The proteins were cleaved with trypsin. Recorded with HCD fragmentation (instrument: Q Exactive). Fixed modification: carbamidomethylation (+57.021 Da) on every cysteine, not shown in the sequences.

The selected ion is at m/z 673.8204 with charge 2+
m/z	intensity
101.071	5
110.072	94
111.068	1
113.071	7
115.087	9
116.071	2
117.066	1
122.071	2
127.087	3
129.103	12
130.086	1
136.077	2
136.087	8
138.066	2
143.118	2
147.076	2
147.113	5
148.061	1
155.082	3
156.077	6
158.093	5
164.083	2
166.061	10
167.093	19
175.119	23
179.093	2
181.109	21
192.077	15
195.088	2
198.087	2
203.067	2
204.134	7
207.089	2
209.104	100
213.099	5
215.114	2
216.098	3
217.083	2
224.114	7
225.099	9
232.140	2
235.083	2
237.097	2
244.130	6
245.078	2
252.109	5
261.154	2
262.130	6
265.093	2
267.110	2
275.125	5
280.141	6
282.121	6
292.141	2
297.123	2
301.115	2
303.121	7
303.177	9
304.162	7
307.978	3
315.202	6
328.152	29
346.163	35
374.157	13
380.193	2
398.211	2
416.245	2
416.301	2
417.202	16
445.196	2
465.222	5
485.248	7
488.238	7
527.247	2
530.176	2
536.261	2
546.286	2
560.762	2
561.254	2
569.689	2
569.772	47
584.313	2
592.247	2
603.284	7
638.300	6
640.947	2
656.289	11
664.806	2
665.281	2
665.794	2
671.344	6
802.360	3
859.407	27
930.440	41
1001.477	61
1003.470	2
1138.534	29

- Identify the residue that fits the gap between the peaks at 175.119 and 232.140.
  The residue mass of glycine (G) is 57.021, which matches the gap of 57.021.

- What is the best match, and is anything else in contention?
  AHHAAGQAGNEAGR [near certain]

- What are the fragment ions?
  - 175.12: y1
- 232.14: y2
- 303.18: y3
- 603.28: y6
- 859.41: y9
- 930.44: y10
- 1001.48: y11
- 1138.53: y12
- 569.77: y12++
- 638.30: y13++
- 209.10: b2
- 346.16: b3
- 417.20: b4
- 488.24: b5
- 158.09: y1-NH3
- 215.11: y2-NH3
- 560.76: y12-H2O++
- 561.25: y12-NH3++
- 328.15: b3-H2O
- 527.25: b6-H2O
- 656.29: b7-NH3
- 181.11: a2
- 275.13: int(HH)
- 280.14: int(HAA)
- 301.12: int(GNE)
- 101.07: imm. Q
- 110.07: imm. H

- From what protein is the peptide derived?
  Suprabasin (SBSN, Q6UWP8), residues 246 to 259.